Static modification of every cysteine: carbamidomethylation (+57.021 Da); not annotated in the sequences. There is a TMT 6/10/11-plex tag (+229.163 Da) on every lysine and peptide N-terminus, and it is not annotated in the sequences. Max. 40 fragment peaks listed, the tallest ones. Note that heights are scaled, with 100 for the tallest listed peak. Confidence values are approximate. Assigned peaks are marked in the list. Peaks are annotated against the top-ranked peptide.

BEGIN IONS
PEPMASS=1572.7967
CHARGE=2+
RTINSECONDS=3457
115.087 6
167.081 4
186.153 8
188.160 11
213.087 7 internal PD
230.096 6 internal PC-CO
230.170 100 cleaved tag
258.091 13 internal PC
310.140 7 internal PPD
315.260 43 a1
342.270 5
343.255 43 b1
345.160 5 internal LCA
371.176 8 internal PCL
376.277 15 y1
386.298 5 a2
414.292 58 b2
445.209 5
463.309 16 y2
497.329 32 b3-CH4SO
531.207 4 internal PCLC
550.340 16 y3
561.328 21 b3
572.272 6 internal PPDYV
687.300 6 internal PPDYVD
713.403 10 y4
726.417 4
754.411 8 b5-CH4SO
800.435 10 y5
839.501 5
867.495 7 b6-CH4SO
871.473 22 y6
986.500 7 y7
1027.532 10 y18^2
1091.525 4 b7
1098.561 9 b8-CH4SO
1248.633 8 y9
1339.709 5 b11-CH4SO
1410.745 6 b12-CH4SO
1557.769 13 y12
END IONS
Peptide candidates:
1) IAM(+15.99)PCLCAIAGALPPDYVDASYSSK (99%)
Mods: oxidation on M3
Formula: C133[13C]8H224N30[15N]2O42S3
Monoisotopic mass: 3143.5747 Da
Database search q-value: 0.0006
Protein match: Ryanodine receptor 1 (Ryr1, E9PZQ0)
Protein's organism: Mus musculus
Order not fixed by the main ion series: P4-C7, A8-L13, P14-D16, Y17-V18

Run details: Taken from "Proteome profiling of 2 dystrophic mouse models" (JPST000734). The sample comes from Mus musculus. Experimental condition: strain: C57BL/6 background; material: tibialis anterior muscle; health: mixed: healthy and Duchenne muscular dystrophy models; multiplexed genotypes: wild type, mdx, mdx52 (3 mice each); fraction: IEF fraction 27. Proteins were digested with trypsin. The instrument in this experiment was Q Exactive; ions were fragmented by HCD.